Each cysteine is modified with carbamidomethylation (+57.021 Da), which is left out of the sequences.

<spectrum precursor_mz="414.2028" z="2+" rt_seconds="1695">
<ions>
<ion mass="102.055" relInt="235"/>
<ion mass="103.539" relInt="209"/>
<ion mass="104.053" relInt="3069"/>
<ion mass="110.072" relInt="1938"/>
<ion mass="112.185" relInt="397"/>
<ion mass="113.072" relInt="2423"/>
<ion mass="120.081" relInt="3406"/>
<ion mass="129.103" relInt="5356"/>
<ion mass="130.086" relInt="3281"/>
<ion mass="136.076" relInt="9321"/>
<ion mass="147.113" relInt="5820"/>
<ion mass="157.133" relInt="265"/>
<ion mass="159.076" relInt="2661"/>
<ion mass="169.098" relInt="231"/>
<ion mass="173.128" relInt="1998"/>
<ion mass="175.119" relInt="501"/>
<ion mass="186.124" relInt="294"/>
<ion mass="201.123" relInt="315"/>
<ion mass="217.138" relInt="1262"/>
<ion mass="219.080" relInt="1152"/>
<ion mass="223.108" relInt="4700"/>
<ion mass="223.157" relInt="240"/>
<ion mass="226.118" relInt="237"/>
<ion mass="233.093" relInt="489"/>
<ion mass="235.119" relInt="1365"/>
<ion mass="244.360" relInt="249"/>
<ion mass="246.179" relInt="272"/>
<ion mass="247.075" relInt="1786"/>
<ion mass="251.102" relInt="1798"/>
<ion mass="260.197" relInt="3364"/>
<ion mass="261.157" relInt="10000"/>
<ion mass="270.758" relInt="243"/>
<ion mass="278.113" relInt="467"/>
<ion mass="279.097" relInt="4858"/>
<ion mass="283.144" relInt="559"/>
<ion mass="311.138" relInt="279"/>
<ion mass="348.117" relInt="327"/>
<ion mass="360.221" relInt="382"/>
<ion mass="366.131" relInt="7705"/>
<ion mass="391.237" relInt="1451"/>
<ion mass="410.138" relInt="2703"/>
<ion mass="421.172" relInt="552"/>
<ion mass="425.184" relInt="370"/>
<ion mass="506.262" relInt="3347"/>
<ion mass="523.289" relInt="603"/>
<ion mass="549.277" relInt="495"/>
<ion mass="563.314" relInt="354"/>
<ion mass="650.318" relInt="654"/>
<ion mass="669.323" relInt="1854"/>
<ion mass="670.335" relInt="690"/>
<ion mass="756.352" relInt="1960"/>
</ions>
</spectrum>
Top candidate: ASYDMIK
Chance of being right: 99%
Calculated mass: 826.3895 Da
Precursor error: +1.9 ppm
Matched intensity: 53%
Stretches of unproven order: none
Peak labels:
104.05 → M immonium
129.10 → y1-H2O
130.09 → y1-NH3
136.08 → Y immonium
147.11 → y1
159.08 → b2
260.20 → y2
348.12 → SYD-H2O internal
366.13 → SYD internal
391.24 → y3
410.14 → YDM internal
506.26 → y4
669.32 → y5
756.35 → y6

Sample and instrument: Digest: trypsin. MS instrument: Q Exactive.